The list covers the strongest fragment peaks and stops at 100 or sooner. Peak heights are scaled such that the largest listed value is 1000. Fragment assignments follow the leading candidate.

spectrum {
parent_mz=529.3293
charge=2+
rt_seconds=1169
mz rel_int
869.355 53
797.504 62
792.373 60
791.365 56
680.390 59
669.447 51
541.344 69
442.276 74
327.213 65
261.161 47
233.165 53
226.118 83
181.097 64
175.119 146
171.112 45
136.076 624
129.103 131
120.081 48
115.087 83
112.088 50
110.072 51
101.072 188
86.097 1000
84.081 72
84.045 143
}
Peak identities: 84.045 Imm-Q-NH3, 84.081 Imm-K-NH3, 86.097 Imm-L/I, 101.072 Imm-Q, 112.088 Imm-R-NH3, 120.081 Imm-F, 171.112 int(AV), 175.119 y1+, 233.165 a2+, 261.161 b2+, 327.213 y3-H2O+, 442.276 y4+, 541.344 y5+, 669.447 y6+, 797.504 y7+
Top candidate: IFQKVPAVR
How sure: high, 99%
Monoisotopic mass: 1056.6444 Da | Explained intensity: 63% | Backbone bonds with an ion: 5 of 8 | Residues the ladder does not order: I1-F2, P6-V8

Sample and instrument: Sampled organism(s): Microbacterium sp. Recorded for this sample: strain: HG3. Protease used: trypsin. Spectra from Q Exactive HF.